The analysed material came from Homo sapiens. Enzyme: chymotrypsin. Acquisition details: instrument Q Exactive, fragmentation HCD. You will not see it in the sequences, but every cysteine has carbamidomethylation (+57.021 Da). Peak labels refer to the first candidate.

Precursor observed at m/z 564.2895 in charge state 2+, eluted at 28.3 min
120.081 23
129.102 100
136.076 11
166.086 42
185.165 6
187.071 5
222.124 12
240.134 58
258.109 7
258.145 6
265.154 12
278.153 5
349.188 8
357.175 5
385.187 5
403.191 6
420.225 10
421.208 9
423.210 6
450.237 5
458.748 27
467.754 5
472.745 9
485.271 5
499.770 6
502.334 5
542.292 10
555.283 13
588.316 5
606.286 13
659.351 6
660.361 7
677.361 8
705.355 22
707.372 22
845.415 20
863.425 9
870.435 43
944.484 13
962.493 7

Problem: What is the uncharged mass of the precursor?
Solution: Computed: 1126.564 Da. Method: (m/z − 1.00728) × 2.

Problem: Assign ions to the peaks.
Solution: 166.086 -> y1 | 265.154 -> y2 | 707.372 -> y7 | 870.435 -> y8 | 499.770 -> y9^2+ | 258.145 -> b2 | 421.208 -> b3 | 677.361 -> b6 | 863.425 -> b8 | 962.493 -> b9 | 240.134 -> b2-18 | 588.316 -> b5-18 | 659.351 -> b6-18 | 845.415 -> b8-18 | 423.210 -> b8-18^2+ | 944.484 -> b9-18 | 472.745 -> b9-18^2+ | 555.283 -> precursor-18^2+ | 187.071 -> int GE | 258.109 -> int AGE | 349.188 -> int KYG | 357.175 -> int AGEV | 420.225 -> int YGKA | 120.081 -> imm(F) | 136.076 -> imm(Y)

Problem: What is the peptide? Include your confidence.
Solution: EKYGKAGEVF (prob. 0.99)

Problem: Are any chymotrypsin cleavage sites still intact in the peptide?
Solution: The number of missed sites is 1: after Y3.